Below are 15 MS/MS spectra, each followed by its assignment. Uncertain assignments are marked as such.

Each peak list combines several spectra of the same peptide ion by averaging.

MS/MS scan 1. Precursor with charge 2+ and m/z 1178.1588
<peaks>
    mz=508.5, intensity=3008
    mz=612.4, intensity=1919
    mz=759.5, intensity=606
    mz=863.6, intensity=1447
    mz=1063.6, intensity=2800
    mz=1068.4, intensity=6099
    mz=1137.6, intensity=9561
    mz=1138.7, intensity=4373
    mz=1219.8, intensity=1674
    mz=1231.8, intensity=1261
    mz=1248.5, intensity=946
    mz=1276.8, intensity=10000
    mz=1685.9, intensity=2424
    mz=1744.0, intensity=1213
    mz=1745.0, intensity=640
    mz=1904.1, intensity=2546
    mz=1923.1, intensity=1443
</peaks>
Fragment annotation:
- y2, 508.5
- y14, 1744.0
- y15, 1904.1
- b2, 612.4
- b8, 1137.6
- y14-18^2, 863.6
- b7-17 or y7-18, 1063.6
- b8 iso1, 1138.7
- y14 iso1, 1745.0
Call: (+304.21)-FC(+57.02)VQAAVGHPLTVYGK(+304.21)
Confidence: 90%
Species: Arabidopsis thaliana

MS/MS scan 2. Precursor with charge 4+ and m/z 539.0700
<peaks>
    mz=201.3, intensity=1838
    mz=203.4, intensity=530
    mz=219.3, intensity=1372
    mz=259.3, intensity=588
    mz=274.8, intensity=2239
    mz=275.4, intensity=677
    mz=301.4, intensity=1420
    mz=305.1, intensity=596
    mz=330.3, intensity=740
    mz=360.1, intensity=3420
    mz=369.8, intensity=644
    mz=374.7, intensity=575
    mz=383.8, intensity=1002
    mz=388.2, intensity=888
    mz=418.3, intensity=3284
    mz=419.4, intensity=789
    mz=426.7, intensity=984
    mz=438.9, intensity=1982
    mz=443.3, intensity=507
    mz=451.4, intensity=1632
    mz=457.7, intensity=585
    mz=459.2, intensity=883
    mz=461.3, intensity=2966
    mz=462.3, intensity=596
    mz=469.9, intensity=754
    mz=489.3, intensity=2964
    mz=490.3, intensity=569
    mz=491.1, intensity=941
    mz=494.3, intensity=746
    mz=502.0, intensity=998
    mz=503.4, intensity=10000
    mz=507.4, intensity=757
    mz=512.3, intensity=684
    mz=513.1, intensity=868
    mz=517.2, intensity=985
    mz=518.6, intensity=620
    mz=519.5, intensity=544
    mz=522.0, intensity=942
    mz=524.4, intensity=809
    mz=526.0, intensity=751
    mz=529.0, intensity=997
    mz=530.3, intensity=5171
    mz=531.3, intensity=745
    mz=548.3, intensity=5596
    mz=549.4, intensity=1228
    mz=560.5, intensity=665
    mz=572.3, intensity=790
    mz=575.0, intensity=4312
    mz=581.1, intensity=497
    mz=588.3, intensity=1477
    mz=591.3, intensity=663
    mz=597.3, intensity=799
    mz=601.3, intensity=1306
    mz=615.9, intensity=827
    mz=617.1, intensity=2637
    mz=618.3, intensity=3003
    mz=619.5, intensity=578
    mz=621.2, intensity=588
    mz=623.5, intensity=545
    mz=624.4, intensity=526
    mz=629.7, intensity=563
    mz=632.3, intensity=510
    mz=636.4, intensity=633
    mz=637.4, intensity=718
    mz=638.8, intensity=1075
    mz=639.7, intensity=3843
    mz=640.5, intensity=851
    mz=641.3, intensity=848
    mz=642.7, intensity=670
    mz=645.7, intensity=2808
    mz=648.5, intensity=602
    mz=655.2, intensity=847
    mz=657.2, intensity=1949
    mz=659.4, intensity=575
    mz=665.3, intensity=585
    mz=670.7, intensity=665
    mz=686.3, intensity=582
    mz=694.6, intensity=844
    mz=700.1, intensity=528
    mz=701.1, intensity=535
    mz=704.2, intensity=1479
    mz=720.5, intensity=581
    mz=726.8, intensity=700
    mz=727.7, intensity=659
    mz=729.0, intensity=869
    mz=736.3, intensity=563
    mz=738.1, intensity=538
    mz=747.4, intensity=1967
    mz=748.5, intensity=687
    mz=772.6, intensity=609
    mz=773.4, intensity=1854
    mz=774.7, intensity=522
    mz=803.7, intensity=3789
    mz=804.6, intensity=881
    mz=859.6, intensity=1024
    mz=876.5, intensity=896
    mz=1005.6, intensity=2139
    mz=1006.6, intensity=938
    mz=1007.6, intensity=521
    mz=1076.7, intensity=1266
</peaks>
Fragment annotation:
- y1, 451.4
- y2, 548.3
- y2^2, 274.8
- y3^2, 491.1
- y5^2, 575.0
- y5^3, 383.8
- y6^2, 639.7
- y7^2, 704.2
- b1, 418.3
- b2, 489.3
- b3, 618.3
- b4, 747.4
- b5, 876.5
- b5^2, 438.9
- b6, 1005.6
- b6^2, 503.4
- b7, 1076.7
- b9^2, 803.7
- a2, 461.3
- b1 iso1, 419.4
- b2 iso1, 490.3
- y2 iso1, 549.4
- b4 iso1, 748.5
- b6 iso1, 1006.6
Call: (+304.21)-LAEEEEAPK(+304.21)PK(+304.21)
Confidence: 99%
Species: Arabidopsis thaliana

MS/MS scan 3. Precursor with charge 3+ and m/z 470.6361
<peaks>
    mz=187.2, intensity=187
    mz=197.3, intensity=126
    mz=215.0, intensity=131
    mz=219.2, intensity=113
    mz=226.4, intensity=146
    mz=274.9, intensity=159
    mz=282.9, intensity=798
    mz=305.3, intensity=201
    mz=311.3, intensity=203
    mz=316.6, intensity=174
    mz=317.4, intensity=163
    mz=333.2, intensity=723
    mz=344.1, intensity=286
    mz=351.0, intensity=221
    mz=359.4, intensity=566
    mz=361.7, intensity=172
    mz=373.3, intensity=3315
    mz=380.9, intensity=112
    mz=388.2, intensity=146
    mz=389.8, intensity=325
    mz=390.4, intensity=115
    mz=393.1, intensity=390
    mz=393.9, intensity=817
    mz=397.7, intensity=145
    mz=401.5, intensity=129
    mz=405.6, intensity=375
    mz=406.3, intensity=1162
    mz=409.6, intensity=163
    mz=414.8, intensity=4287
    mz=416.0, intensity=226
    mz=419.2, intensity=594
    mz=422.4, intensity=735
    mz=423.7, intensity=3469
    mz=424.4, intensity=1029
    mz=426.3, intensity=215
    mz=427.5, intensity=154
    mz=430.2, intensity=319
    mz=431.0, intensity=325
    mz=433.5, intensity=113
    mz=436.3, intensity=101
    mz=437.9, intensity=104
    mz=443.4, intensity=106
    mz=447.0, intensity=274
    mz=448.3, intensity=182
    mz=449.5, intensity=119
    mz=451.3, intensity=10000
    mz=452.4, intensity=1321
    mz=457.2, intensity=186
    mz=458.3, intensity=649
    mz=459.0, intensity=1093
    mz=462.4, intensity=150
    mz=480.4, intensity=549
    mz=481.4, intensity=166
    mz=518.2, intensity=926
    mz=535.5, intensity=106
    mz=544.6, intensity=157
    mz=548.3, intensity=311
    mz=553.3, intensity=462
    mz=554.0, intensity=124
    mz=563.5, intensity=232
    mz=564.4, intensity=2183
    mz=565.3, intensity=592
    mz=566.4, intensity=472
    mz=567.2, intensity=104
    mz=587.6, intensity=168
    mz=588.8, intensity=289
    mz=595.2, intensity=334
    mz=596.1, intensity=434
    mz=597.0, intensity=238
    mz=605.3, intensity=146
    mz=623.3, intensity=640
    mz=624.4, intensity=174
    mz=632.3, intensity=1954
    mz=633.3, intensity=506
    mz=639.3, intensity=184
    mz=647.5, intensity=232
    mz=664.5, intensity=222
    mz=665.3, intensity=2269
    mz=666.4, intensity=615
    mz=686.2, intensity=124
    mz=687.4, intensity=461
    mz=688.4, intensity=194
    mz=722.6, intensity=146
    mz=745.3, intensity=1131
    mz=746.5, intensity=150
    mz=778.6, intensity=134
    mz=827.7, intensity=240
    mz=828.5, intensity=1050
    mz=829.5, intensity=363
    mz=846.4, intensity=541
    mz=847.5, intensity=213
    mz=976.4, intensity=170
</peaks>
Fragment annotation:
- y1, 451.3
- y2, 564.4
- y3, 665.3
- y3^2, 333.2
- y4^2, 389.8
- b1, 419.2
- b2, 518.2
- b3, 632.3
- b4, 745.3
- b4^2, 373.3
- b5, 846.4
- b5^2, 423.7
- b5-18, 828.5
- b5-18^2, 414.8
- y1 iso1, 452.4
- y2 iso1, 565.3
- b3 iso1, 633.3
- y3 iso1, 666.4
- b4 iso1, 746.5
- b5-18 iso1, 829.5
- b5 iso1, 847.5
Call: (+304.21)-NVNITLK(+304.21)
Confidence: 99%
Species: Arabidopsis thaliana

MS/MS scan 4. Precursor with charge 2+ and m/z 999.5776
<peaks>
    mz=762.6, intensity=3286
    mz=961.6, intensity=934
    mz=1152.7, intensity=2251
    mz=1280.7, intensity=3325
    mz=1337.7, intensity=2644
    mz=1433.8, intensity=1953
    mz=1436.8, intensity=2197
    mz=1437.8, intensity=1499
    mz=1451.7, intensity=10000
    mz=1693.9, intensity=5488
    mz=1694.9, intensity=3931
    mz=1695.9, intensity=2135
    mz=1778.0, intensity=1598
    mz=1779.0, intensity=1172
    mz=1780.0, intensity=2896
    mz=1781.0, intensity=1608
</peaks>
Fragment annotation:
- y10, 1436.8
- b5, 762.6
- b8, 1152.7
- b9, 1280.7
- b10, 1337.7
- b11-17, 1433.8
- y10 iso1, 1437.8
Call: (+304.21)-SAVAEYLNQGLPK(+304.21)
Confidence: 90%
Species: Arabidopsis thaliana

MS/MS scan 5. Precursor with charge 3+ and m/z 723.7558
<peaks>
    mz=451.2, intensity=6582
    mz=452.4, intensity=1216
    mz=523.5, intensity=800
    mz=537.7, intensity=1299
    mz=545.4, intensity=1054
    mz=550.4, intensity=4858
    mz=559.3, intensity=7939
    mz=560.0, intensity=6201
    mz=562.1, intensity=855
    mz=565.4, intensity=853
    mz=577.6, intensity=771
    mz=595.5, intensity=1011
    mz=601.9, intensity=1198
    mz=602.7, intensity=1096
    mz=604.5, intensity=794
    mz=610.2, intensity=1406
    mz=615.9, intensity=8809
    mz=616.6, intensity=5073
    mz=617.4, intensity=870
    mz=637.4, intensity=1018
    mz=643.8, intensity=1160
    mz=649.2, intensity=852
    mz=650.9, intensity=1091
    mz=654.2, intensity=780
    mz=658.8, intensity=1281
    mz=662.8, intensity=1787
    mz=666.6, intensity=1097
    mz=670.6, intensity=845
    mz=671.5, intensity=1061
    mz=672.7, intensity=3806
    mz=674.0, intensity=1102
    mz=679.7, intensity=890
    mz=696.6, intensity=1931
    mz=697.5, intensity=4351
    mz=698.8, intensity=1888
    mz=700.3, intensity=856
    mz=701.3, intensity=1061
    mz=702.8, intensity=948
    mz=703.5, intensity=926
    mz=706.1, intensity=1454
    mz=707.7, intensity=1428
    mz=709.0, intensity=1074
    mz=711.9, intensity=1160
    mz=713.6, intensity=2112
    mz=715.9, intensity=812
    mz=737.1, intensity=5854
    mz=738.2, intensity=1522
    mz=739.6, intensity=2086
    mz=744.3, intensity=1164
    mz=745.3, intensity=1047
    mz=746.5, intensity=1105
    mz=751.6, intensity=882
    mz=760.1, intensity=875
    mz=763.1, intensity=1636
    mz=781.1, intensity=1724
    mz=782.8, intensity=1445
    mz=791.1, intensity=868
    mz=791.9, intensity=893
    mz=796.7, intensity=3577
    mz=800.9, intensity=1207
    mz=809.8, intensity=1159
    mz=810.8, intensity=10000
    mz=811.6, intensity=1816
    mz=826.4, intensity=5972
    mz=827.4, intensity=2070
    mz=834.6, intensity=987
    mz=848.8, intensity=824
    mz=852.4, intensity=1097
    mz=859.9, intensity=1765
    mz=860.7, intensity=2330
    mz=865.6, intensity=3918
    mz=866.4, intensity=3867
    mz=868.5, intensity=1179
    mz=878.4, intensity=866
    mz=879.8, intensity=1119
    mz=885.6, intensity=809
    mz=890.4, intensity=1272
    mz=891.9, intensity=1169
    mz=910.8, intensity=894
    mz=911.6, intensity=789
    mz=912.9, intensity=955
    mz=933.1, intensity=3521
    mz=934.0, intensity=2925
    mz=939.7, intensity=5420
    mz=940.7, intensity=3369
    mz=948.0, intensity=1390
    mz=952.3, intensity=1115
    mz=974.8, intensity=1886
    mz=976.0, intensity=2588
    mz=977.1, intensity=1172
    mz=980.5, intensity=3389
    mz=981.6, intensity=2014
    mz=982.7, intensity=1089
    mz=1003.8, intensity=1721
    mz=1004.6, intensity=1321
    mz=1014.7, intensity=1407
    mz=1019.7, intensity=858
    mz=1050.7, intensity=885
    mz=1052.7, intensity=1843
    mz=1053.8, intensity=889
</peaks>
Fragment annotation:
- y1, 451.2
- y2, 550.4
- y3, 697.5
- y4, 826.4
- y5, 939.7
- y6, 1052.7
- y7^2, 595.5
- y9^2, 715.9
- b5, 852.4
- b6, 980.5
- b7^2, 559.3
- b8^2, 615.9
- b9^2, 672.7
- b10^2, 737.1
- b11^2, 810.8
- y1 iso1, 452.4
- y4 iso1, 827.4
- y5 iso1, 940.7
- b6 iso1, 981.6
- y6 iso1, 1053.8
Call: (+304.21)-SAFELQHLLEFVK(+304.21)
Confidence: 99%
Species: Arabidopsis thaliana

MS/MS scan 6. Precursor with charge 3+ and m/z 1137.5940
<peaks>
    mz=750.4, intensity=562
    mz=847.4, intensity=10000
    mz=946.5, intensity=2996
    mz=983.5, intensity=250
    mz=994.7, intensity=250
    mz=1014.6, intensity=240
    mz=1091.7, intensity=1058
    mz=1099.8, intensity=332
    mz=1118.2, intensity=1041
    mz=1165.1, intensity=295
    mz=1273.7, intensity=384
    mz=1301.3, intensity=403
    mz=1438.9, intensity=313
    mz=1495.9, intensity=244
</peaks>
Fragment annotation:
- y6, 750.4
- y7, 847.4
- y8, 946.5
- y21^2, 1165.1
- b26^2, 1495.9
- y20-18^2, 1099.8
- b22-18^2, 1273.7
Call: (+304.21)-GTSFGAPC(+57.02)LLENVLAEMVISAVPSIEM(+15.99)VR
Confidence: 60%

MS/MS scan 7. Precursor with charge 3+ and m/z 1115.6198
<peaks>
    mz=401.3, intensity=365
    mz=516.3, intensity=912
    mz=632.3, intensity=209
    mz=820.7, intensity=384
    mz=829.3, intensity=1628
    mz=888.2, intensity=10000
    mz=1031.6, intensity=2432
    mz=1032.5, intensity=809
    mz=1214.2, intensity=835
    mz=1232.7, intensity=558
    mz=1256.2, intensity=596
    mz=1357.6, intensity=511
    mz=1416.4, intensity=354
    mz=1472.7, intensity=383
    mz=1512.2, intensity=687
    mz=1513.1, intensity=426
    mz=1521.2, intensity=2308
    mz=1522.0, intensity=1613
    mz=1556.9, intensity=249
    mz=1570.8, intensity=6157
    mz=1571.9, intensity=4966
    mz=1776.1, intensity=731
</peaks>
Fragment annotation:
- y3, 401.3
- y4, 516.3
- y9, 1031.6
- y14, 1570.8
- b10^2, 888.2
- b16^2, 1214.2
- b19^2, 1357.6
- b21^2, 1472.7
- b5-17, 1232.7
- b9-18^2, 829.3
- b22-17^2, 1521.2
- y9 iso1, 1032.5
- y14 iso1, 1571.9
Call: (+304.21)-TYFTK(+304.21)PESIVPLETVLTADDDIIR
Confidence: 90%
Species: Arabidopsis thaliana

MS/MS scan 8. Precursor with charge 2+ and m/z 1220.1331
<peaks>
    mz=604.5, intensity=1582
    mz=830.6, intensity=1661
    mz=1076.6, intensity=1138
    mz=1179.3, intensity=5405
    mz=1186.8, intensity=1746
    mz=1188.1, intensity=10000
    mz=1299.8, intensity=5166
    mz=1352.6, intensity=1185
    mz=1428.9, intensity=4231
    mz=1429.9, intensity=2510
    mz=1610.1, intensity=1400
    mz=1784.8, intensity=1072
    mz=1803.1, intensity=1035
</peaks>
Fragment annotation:
- y12, 1352.6
- y14, 1610.1
- b3, 604.5
- b5, 830.6
- b9, 1299.8
- b10, 1428.9
- b14, 1803.1
- b14-18, 1784.8
- b10 iso1, 1429.9
Call: (+304.21)-AVEILEQLVETGSETM(+15.99)DVR
Confidence: 90%
Species: Arabidopsis thaliana

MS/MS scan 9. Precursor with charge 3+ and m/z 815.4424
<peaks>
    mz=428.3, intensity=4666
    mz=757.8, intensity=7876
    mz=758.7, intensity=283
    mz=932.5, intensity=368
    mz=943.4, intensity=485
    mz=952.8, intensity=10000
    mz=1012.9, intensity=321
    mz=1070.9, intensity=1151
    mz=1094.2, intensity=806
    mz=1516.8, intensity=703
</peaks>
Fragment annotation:
- y4, 428.3
- y17^2, 932.5
- b11, 1516.8
- b14^2, 952.8
- b14-18^2, 943.4
Call: (+304.21)-YLAGETFTLTDLHHIPAIQ
Confidence: 60%

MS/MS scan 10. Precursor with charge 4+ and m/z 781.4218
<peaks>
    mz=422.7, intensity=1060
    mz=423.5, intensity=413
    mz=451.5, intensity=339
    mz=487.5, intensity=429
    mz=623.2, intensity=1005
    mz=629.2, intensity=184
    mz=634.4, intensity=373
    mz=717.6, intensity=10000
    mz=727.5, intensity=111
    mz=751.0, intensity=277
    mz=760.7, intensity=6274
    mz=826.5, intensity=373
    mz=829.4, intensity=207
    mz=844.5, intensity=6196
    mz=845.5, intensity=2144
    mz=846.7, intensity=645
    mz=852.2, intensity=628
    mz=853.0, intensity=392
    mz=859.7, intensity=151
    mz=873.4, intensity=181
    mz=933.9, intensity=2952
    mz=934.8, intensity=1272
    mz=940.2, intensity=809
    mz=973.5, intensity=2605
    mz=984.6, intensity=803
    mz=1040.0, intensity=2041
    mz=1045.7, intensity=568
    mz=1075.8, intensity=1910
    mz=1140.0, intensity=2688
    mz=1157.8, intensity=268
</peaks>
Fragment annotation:
- y5, 634.4
- y7, 844.5
- y7^2, 422.7
- y8, 973.5
- y8^2, 487.5
- y10, 1157.8
- b10^2, 933.9
- b12^2, 1040.0
- b13^2, 1075.8
- b14^2, 1140.0
- y7-18, 826.5
- y7 iso1, 845.5
Call: (+304.21)-LK(+304.21)EDLDDNWEVLAEPIQTVMR
Confidence: 90%

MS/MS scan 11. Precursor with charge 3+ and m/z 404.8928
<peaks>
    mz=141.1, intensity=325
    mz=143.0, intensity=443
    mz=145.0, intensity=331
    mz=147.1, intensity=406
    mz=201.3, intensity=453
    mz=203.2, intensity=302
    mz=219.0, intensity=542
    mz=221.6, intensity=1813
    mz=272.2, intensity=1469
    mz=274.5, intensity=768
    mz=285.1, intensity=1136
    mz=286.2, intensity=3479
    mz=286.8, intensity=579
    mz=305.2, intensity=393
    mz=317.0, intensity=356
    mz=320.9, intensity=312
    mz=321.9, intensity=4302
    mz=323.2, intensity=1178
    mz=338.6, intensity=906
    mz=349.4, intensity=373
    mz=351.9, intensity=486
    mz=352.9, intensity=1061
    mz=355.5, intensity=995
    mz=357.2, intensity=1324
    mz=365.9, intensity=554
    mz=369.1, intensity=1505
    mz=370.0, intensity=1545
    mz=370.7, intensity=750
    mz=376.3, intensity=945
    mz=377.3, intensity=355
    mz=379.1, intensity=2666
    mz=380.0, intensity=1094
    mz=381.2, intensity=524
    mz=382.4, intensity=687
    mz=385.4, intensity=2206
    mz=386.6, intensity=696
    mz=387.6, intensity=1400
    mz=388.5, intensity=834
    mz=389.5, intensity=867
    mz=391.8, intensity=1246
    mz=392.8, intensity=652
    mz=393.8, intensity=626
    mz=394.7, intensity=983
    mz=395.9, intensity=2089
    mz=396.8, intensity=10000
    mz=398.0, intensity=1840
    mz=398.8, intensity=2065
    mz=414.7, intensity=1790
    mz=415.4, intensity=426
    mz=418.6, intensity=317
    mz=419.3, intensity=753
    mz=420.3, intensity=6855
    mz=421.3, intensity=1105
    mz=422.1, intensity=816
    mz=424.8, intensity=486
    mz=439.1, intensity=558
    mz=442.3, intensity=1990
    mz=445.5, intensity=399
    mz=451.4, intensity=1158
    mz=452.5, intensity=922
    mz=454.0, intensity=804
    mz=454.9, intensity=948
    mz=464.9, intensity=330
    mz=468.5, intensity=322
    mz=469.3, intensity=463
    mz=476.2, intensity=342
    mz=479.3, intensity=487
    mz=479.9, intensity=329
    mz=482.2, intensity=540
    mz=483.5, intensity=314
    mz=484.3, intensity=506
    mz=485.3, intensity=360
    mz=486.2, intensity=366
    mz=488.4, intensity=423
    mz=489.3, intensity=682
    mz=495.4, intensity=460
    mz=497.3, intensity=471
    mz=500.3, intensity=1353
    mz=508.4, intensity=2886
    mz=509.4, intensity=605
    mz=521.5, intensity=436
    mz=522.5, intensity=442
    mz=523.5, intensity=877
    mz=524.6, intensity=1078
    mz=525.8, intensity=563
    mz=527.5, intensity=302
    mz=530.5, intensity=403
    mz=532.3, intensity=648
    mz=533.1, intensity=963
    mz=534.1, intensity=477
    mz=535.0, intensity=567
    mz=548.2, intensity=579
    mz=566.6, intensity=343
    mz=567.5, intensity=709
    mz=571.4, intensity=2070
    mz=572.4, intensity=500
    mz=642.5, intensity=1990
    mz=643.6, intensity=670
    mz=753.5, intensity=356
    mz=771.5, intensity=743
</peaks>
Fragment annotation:
- y2, 272.2
- y3, 385.4
- y4, 500.3
- y7, 771.5
- b1, 442.3
- b4^2, 357.2
- y5^2 or b2^2, 286.2
- y6^2 or b3^2, 321.9
- y5 or b2, 571.4
- y6 or b3, 642.5
- y3 iso1, 386.6
Call: (+304.21)-HEAADLPR
Confidence: 95%

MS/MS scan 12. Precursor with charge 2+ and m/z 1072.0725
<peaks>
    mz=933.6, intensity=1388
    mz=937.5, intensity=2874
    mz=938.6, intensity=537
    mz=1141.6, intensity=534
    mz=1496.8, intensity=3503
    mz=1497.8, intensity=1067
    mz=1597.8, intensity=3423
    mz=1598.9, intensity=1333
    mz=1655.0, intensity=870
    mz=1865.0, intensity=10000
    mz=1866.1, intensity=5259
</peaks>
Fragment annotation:
- b6, 937.5
- b8, 1141.6
- b11, 1496.8
- b12, 1597.8
- b13, 1655.0
- b15, 1865.0
- b6 iso1, 938.6
- b11 iso1, 1497.8
- b12 iso1, 1598.9
- b15 iso1, 1866.1
Call: (+304.21)-ATVFDVGFNQLTGPIPY
Confidence: 90%

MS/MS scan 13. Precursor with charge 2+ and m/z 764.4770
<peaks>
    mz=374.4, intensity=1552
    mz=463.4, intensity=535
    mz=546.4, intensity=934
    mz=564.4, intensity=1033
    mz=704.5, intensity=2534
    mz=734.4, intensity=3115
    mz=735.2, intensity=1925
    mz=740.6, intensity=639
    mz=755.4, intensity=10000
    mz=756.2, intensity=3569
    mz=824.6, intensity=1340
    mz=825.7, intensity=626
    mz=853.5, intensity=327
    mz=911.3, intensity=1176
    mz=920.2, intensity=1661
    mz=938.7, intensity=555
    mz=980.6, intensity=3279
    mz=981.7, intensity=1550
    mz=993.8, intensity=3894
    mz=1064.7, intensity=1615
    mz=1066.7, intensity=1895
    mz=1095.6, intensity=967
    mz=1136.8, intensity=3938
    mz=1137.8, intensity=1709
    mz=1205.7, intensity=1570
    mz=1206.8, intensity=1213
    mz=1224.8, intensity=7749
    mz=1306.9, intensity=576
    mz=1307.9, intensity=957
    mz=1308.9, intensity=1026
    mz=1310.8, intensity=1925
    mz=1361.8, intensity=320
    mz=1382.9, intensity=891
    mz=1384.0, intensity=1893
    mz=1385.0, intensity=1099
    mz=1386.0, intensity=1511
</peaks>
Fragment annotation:
- y3, 704.5
- y7, 1136.8
- b2, 463.4
- b3, 564.4
- b5, 824.6
- b6, 980.6
- b3-18, 546.4
- parent-18^2, 755.4
- b5 iso1, 825.7
- b6 iso1, 981.7
- y7 iso1, 1137.8
Call: (+304.21)-SATLFRPK(+304.21)
Confidence: 95%
Species: Arabidopsis thaliana

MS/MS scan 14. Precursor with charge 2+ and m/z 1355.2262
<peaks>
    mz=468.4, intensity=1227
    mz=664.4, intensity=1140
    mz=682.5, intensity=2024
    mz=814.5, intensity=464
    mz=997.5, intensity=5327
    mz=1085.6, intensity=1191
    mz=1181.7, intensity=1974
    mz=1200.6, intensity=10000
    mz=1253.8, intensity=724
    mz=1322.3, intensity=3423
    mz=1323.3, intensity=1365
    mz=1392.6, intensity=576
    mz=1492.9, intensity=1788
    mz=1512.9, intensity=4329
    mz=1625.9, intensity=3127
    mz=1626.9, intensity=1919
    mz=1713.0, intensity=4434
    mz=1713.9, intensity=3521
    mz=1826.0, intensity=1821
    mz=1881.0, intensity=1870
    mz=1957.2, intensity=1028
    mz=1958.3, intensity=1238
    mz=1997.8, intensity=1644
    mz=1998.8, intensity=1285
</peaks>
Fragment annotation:
- y9, 1253.8
- y12, 1625.9
- y13, 1713.0
- y14, 1826.0
- y15, 1957.2
- b1, 468.4
- b3, 682.5
- b6, 997.5
- y11-18, 1492.9
- b3-18, 664.4
- b8-18, 1181.7
- b15-17, 1881.0
- y12 iso1, 1626.9
- y13 iso1, 1713.9
- y15 iso1, 1958.3
Call: (+304.21)-YTIAMLSDPC(+57.02)AALSVVFDK(+304.21)
Confidence: 90%
Species: Arabidopsis thaliana

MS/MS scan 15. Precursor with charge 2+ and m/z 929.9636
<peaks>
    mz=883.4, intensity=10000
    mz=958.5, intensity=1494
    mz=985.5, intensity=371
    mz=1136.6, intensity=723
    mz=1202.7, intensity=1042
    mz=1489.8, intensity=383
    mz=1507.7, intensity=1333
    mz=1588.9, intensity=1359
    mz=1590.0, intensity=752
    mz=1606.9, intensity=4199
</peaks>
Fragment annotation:
- y8, 883.4
- b8, 1202.7
- b11, 1507.7
- b12, 1606.9
- y11-18, 1136.6
- b6-18, 958.5
- b11-18, 1489.8
- b12-18, 1588.9
- b12-18 iso1, 1590.0
Call: (+304.21)-DWVLGTPEGTFVSM(+15.99)
Confidence: 90%
Species: Arabidopsis thaliana

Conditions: The origin of the sample is Arabidopsis thaliana. Spectra were acquired by CID fragmentation. Fragment m/z values are accurate only to about 0.5.